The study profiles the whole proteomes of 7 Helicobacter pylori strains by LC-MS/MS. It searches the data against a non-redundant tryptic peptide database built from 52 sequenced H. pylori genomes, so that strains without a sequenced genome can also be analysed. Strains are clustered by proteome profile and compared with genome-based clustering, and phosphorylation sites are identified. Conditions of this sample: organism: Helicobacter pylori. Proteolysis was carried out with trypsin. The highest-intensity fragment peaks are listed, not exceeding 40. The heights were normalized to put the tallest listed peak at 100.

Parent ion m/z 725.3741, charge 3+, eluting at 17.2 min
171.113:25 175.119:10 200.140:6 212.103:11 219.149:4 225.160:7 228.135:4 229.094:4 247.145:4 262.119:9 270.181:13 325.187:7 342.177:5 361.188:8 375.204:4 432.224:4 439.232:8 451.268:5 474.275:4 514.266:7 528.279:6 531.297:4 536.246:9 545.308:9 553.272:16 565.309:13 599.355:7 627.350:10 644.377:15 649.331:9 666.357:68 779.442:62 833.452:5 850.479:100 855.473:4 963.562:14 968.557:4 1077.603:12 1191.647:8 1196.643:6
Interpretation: [Carbamidomethyl]-QDELLLEAFNSAVAANIGNK (0.35)
Precursor neutral mass: 2173.100 Da
Peak labels: 545.308: y5, 528.279: y5-NH3